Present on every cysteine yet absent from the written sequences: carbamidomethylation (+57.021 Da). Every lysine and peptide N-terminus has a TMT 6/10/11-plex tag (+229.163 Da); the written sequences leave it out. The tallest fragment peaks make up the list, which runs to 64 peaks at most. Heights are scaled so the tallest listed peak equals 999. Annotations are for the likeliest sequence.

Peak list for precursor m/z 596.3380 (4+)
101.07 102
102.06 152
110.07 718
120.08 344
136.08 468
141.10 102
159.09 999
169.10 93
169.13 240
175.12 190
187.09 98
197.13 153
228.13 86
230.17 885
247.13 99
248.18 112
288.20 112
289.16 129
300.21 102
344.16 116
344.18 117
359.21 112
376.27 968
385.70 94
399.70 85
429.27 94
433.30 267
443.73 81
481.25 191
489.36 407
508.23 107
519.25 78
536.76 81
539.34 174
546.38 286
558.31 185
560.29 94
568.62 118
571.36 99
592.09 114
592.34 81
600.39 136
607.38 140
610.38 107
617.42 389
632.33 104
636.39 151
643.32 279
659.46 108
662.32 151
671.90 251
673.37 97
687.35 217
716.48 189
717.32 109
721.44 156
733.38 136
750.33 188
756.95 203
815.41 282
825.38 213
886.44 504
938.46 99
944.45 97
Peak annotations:
175.12,y1
289.16,y2
519.25,y4
632.33,y5
733.38,y6
359.21,b1
571.36,b3
607.38,b7^2
671.90,b8^2
721.44,b9^2
756.95,b10^2
592.09,parent-17^4
102.06,E immonium
110.07,H immonium
230.17,cleaved tag
592.34,parent-17^4+i
Likeliest peptide: EVIVAKDEVAHTLTENR (confidence 99%)
Elemental formula: C98[13C]8H178N26[15N]2O33
Precursor mass error: -3.8 ppm
Explained intensity: 26%
Cleavages seen: 11 of 16
Source protein: RAC-alpha serine/threonine-protein kinase (Akt1, P31750)
Location: 184-200

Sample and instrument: The sample was obtained from Mus musculus. Sample conditions: material: CD4+ T cell blasts; extract: streptavidin affinity purification; mixed: p110δ-AviTag vs control pull-down, unstimulated vs TCR-stimulated. The peptides result from digestion with trypsin. Fragmentation: HCD; instrument: Q Exactive Plus.